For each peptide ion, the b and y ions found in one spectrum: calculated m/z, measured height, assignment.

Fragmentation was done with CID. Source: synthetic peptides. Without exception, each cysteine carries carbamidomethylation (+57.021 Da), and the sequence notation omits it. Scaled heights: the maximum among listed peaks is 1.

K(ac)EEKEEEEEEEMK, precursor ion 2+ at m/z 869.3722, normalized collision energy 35
278.153 0.190 <y2>
300.155 0.270 <b2>
407.196 0.120 <y3>
408.193 0.020 <b6++>
429.198 0.390 <b3>
462.187 0.030 <y7++>
472.714 0.060 <b7++>
536.238 0.390 <y4>
537.235 0.060 <b8++>
557.293 0.240 <b4>
601.757 0.240 <b9++>
655.277 0.040 <y10++>
665.281 0.380 <y5>
666.278 0.300 <b10++>
686.336 0.480 <b5>
719.798 0.220 <y11++>
730.799 0.300 <b11++>
784.319 0.050 <y12++>
794.324 0.590 <y6>
796.319 0.050 <b12++>
815.378 0.400 <b6>
923.366 0.430 <y7>
944.421 0.470 <b7>
1052.409 0.650 <y8>
1073.463 0.500 <b8>
1181.451 1.000 <y9>
1202.506 0.550 <b9>
1309.546 0.750 <y10>
1331.548 0.400 <b10>
1438.589 0.570 <y11>
1460.591 0.960 <b11>
1567.632 0.020 <y12>
1591.632 0.380 <b12>

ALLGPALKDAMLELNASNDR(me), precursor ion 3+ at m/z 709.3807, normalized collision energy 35
253.122 0.030 <y4++>
288.640 0.010 <y5++>
298.213 0.060 <b3>
304.162 0.040 <y2>
355.234 0.050 <b4>
402.204 0.060 <y7++>
418.204 0.130 <y3>
440.269 0.010 <b9++>
452.287 0.020 <b5>
466.725 0.080 <y8++>
475.787 0.020 <b10++>
505.237 0.550 <y4>
523.324 0.050 <b6>
541.307 0.120 <b11++>
576.274 0.370 <y5>
588.788 0.070 <y10++>
597.849 0.150 <b12++>
624.306 0.060 <y11++>
636.408 0.140 <b7>
662.371 0.860 <b13++>
681.820 0.210 <y12++>
690.317 0.760 <y6>
718.913 0.060 <b14++>
745.867 0.050 <y13++>
764.503 0.030 <b8>
775.934 0.440 <b15++>
802.409 0.110 <y14++>
803.401 0.240 <y7>
811.453 1.000 <b16++>
837.928 0.080 <y15++>
854.969 0.200 <b17++>
879.530 0.090 <b9>
886.454 0.090 <y16++>
911.990 0.160 <b18++>
914.965 0.230 <y17++>
932.443 0.110 <y8>
950.567 0.190 <b10>
969.504 0.050 <b19++>
971.507 0.070 <y18++>
1028.049 0.040 <y19++>
1045.527 0.020 <y9>
1081.607 0.120 <b11>
1176.568 0.010 <y10>
1194.692 0.050 <b12>
1323.734 0.070 <b13>

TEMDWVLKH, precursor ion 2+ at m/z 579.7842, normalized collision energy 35
231.098 0.370 <b2>
248.666 0.010 <y4++>
284.172 0.100 <y2>
341.705 0.070 <y5++>
362.138 0.060 <b3>
397.256 0.200 <y3>
399.219 0.070 <y6++>
464.739 1.000 <y7++>
477.165 0.220 <b4>
496.324 0.210 <y4>
502.250 0.250 <b8++>
529.260 0.160 <y8++>
663.244 0.140 <b5>
682.404 0.470 <y5>
762.313 0.240 <b6>
797.430 0.350 <y6>
875.397 0.240 <b7>
928.471 0.490 <y7>
1003.492 0.660 <b8>

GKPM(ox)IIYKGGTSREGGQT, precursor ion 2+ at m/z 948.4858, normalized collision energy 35
491.210 0.010 <y5>
543.296 0.020 <b5>
647.311 0.020 <y6>
656.380 0.040 <b6>
703.385 0.010 <b13++>
734.343 0.060 <y7>
767.906 0.060 <b14++>
796.417 0.060 <b15++>
807.401 0.020 <y15++>
819.443 0.060 <b7>
824.927 0.080 <b16++>
835.390 0.050 <y8>
855.928 1.000 <y16++>
888.957 0.140 <b17++>
892.412 0.100 <y9>
919.975 0.020 <y17++>
949.433 0.020 <y10>
1004.560 0.020 <b9>
1061.581 0.010 <b10>
1077.528 0.210 <y11>
1162.629 0.010 <b11>
1240.592 0.310 <y12>
1353.676 0.180 <y13>
1405.762 0.020 <b13>
1466.760 0.050 <y14>

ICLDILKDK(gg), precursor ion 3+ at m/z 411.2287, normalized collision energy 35
131.081 0.010 <y1++>
261.156 0.062 <y1>
274.122 0.104 <b2>
309.184 0.021 <y4++>
365.727 0.042 <y5++>
376.183 0.021 <y2>
387.206 0.021 <b3>
423.240 0.021 <y6++>
479.782 0.188 <y7++>
486.265 0.177 <b8++>
502.233 0.094 <b4>
504.278 0.115 <y3>
559.797 1.000 <y8++>
615.317 0.083 <b5>
617.362 0.073 <y4>
728.401 0.010 <b6>
730.446 0.021 <y5>
845.473 0.010 <y6>

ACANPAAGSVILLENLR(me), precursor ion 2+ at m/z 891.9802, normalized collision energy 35
302.219 0.020 <y2>
303.112 0.020 <b3>
416.262 0.080 <y3>
417.155 0.120 <b4>
514.208 0.020 <b5>
545.304 0.270 <y4>
585.245 0.060 <b6>
656.282 0.240 <b7>
658.388 0.250 <y5>
683.906 0.130 <y13++>
713.304 0.070 <b8>
740.928 0.050 <y14++>
771.472 0.300 <y6>
776.446 0.040 <y15++>
800.336 0.060 <b9>
856.462 0.030 <y16++>
884.556 0.430 <y7>
899.404 0.010 <b10>
983.625 0.180 <y8>
1012.488 0.150 <b11>
1070.657 0.190 <y9>
1125.572 0.130 <b12>
1127.678 1.000 <y10>
1198.715 0.290 <y11>
1238.656 0.140 <b13>
1269.753 0.080 <y12>
1366.805 0.770 <y13>
1367.699 0.210 <b14>
1480.848 0.060 <y14>
1481.742 0.030 <b15>
1551.885 0.040 <y15>
1594.826 0.040 <b16>

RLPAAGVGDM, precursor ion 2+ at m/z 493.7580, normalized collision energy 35
150.058 0.090 <y1>
265.085 0.040 <y2>
270.192 0.060 <b2>
322.107 0.110 <y3>
333.208 0.060 <b7++>
361.719 0.020 <b8++>
419.233 1.000 <b9++>
421.175 0.050 <y4>
438.282 0.120 <b4>
478.197 0.080 <y5>
509.319 0.120 <b5>
549.234 0.100 <y6>
566.341 0.070 <b6>
665.409 0.360 <b7>
717.324 0.090 <y8>
722.431 0.070 <b8>
837.458 0.540 <b9>

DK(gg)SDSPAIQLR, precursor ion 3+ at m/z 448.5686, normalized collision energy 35
175.119 0.060 <y1>
208.634 0.030 <y3++>
265.176 0.290 <y4++>
288.203 0.220 <y2>
300.695 0.010 <y5++>
324.135 0.060 <b5++>
349.221 1.000 <y6++>
358.172 0.140 <b2>
372.662 0.360 <b6++>
392.737 0.120 <y7++>
408.180 0.620 <b7++>
416.262 0.820 <y3>
464.722 0.340 <b8++>
493.767 0.170 <y9++>
528.751 0.100 <b9++>
529.346 0.850 <y4>
560.231 0.060 <b4>
585.293 0.060 <b10++>
600.383 0.240 <y5>
647.263 0.350 <b5>
697.436 0.080 <y6>
815.353 0.320 <b7>
928.437 0.020 <b8>

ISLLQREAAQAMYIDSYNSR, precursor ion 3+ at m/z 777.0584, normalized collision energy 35
262.151 0.020 <y2>
270.132 0.030 <y4++>
313.648 0.020 <y5++>
314.207 0.020 <b3>
356.229 0.030 <b6++>
371.162 0.020 <y6++>
376.194 0.160 <y3>
427.292 0.030 <b4>
456.269 0.010 <b8++>
491.788 0.030 <b9++>
509.235 0.080 <y8++>
539.257 0.350 <y4>
555.350 0.120 <b5>
574.756 0.110 <y9++>
591.336 0.870 <b11++>
610.274 0.120 <y10++>
626.289 0.350 <y5>
656.856 0.270 <b12++>
674.304 0.250 <y11++>
709.822 0.070 <y12++>
711.451 0.070 <b6>
738.387 0.910 <b13++>
741.316 1.000 <y6>
745.341 0.220 <y13++>
794.929 0.330 <b14++>
809.862 0.020 <y14++>
840.494 0.070 <b7>
852.443 0.310 <b15++>
854.400 0.750 <y7>
887.912 0.130 <y15++>
895.959 0.230 <b16++>
911.531 0.050 <b8>
951.942 0.020 <y16++>
977.491 0.210 <b17++>
982.568 0.050 <b9>
1008.484 0.100 <y17++>
1017.464 0.690 <y8>
1034.512 0.140 <b18++>
1065.026 0.100 <y18++>
1108.542 0.040 <y19++>
1110.627 0.140 <b10>
1148.504 0.200 <y9>
1181.664 0.110 <b11>
1219.541 0.060 <y10>
1312.704 0.080 <b12>
1347.600 0.010 <y11>
1475.767 0.010 <b13>

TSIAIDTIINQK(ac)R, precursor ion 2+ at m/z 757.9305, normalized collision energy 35
302.171 0.040 <b3>
345.224 0.140 <y2>
373.208 0.100 <b4>
457.775 0.050 <y7++>
473.283 0.240 <y3>
486.292 0.100 <b5>
571.830 0.030 <y9++>
587.326 0.890 <y4>
601.319 0.090 <b6>
607.349 0.040 <y10++>
663.891 0.100 <y11++>
670.875 0.010 <b12++>
700.410 1.000 <y5>
702.367 0.120 <b7>
707.407 0.010 <y12++>
813.494 0.180 <y6>
815.451 0.230 <b8>
914.542 0.210 <y7>
928.535 0.190 <b9>
1029.569 0.550 <y8>
1042.578 0.110 <b10>
1142.653 0.180 <y9>
1170.636 0.130 <b11>
1213.690 0.120 <y10>
1326.774 0.020 <y11>
1340.742 0.120 <b12>

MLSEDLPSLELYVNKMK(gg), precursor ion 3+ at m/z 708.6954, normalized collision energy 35
245.132 0.120 <b2>
260.649 0.010 <y3++>
261.156 0.200 <y1>
317.671 0.010 <y4++>
332.164 0.030 <b3>
367.205 0.020 <y5++>
392.196 0.080 <y2>
448.737 0.050 <y6++>
461.206 0.040 <b4>
505.279 0.060 <y7++>
520.291 0.070 <y3>
569.800 0.050 <y8++>
576.233 0.080 <b5>
626.342 0.120 <y9++>
634.334 0.510 <y4>
669.858 0.140 <y10++>
689.317 0.260 <b6>
718.384 0.290 <y11++>
733.403 0.200 <y5>
774.926 0.130 <y12++>
786.370 0.050 <b7>
832.440 0.230 <y13++>
866.945 0.060 <b15++>
873.402 0.040 <b8>
896.466 0.160 <y6>
896.961 0.320 <y14++>
932.465 0.160 <b16++>
940.477 1.000 <y15++>
986.486 0.030 <b9>
997.019 0.110 <y16++>
1009.550 0.040 <y7>
1115.529 0.060 <b10>
1138.593 0.030 <y8>
1228.613 0.040 <b11>
1251.677 0.020 <y9>